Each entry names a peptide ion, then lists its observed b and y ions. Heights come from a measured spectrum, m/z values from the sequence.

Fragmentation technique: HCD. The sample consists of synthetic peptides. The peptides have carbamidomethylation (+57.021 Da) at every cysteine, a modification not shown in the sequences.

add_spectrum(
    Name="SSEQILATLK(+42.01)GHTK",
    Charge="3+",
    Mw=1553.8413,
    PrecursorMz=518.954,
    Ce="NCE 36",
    peakList={147.113: (13, "y1"), 175.071: (32, "b2"), 248.160: (24, "y2"), 304.114: (9, "b3"), 306.677: (5, "y5 2+"), 363.219: (12, "y6 2+"), 385.219: (19, "y3"), 413.743: (13, "y7 2+"), 432.173: (23, "b4"), 442.241: (64, "y4"), 449.261: (14, "y8 2+"), 505.803: (13, "y9 2+"), 545.257: (15, "b5"), 562.345: (2, "y10 2+"), 612.346: (98, "y5"), 658.341: (5, "b6"), 725.430: (58, "y6"), 734.412: (2, "y13 2+"), 826.478: (84, "y7"), 897.515: (100, "y8"), 1010.599: (60, "y9"), 1123.683: (16, "y10")}
)

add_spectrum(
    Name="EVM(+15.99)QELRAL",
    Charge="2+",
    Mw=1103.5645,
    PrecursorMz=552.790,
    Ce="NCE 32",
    peakList={132.102: (9, "y1"), 203.139: (9, "y2"), 229.118: (10, "b2"), 359.240: (43, "y3"), 376.154: (6, "b3"), 438.734: (22, "y7 2+"), 472.324: (68, "y4"), 488.268: (5, "y8 2+"), 601.367: (69, "y5"), 729.425: (100, "y6"), 876.461: (39, "y7"), 973.477: (2, "b8")}
)

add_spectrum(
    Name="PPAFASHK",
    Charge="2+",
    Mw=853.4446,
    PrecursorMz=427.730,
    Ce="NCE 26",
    peakList={147.113: (38, "y1"), 195.113: (5, "b2"), 284.172: (9, "y2"), 354.677: (5, "b7 2+"), 371.204: (7, "y3"), 379.203: (100, "y7 2+"), 413.218: (5, "b4"), 442.241: (7, "y4"), 484.255: (5, "b5"), 571.287: (18, "b6"), 589.309: (25, "y5"), 660.346: (31, "y6"), 708.346: (19, "b7"), 757.399: (93, "y7")}
)

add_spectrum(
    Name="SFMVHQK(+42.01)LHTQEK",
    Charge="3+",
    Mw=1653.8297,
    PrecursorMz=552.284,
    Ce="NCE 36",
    peakList={147.113: (13, "y1"), 235.108: (70, "b2"), 276.155: (16, "y2"), 321.664: (4, "y5 2+"), 366.148: (16, "b3"), 378.206: (1, "y6 2+"), 404.214: (10, "y3"), 463.259: (1, "y7 2+"), 465.217: (1, "b4"), 505.262: (36, "y4"), 527.288: (7, "y8 2+"), 575.795: (3, "b9 2+"), 595.817: (100, "y9 2+"), 602.276: (3, "b5"), 642.321: (33, "y5"), 645.352: (32, "y10 2+"), 690.348: (2, "b11 2+"), 710.872: (35, "y11 2+"), 730.334: (3, "b6"), 755.405: (18, "y6"), 784.406: (4, "y12 2+"), 900.440: (6, "b7"), 925.510: (25, "y7"), 1013.524: (4, "b8"), 1053.569: (24, "y8"), 1190.628: (9, "y9")}
)

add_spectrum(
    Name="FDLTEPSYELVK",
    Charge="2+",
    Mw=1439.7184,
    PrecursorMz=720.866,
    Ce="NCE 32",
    peakList={147.113: (7, "y1"), 246.181: (5, "y2"), 263.103: (55, "b2"), 359.265: (10, "y3"), 376.187: (10, "b3"), 418.232: (7, "y7 2+"), 488.308: (8, "y4"), 606.277: (3, "b5"), 651.371: (5, "y5"), 738.403: (6, "y6"), 835.456: (100, "y7"), 964.499: (20, "y8"), 1065.546: (29, "y9"), 1178.630: (8, "y10"), 1293.657: (4, "y11")}
)

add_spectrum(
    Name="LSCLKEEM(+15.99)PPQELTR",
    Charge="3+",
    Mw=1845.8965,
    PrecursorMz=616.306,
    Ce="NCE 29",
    peakList={175.119: (5, "y1"), 201.123: (19, "b2"), 276.167: (5, "y2"), 361.154: (9, "b3"), 372.206: (12, "y6 2+"), 389.251: (7, "y3"), 420.732: (100, "y7 2+"), 430.713: (3, "b7 2+"), 474.238: (3, "b4"), 494.250: (3, "y8 2+"), 504.230: (8, "b8 2+"), 518.293: (11, "y4"), 602.333: (1, "b5"), 646.352: (12, "y5"), 687.340: (16, "y11 2+"), 731.376: (3, "b6"), 743.405: (48, "y6"), 743.882: (15, "y12 2+"), 823.897: (40, "y13 2+"), 840.457: (77, "y7"), 860.418: (11, "b7"), 867.413: (49, "y14 2+"), 987.493: (4, "y8"), 1007.454: (22, "b8"), 1116.535: (4, "y9"), 1245.578: (5, "y10")}
)

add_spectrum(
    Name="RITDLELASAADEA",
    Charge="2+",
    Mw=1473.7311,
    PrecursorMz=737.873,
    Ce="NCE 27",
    peakList={219.098: (15, "y2"), 270.192: (2, "b2"), 334.124: (23, "y3"), 371.240: (3, "b3"), 405.162: (14, "y4"), 421.243: (33, "b7 2+"), 456.761: (46, "b8 2+"), 476.199: (10, "y5"), 486.267: (12, "b4"), 500.277: (27, "b9 2+"), 535.796: (8, "b10 2+"), 563.231: (13, "y6"), 571.314: (11, "b11 2+"), 599.351: (15, "b5"), 628.828: (6, "b12 2+"), 634.268: (9, "y7"), 728.394: (65, "b6"), 747.352: (4, "y8"), 841.478: (57, "b7"), 912.515: (100, "b8"), 999.547: (45, "b9"), 1070.584: (54, "b10"), 1141.621: (54, "b11"), 1256.648: (41, "b12")}
)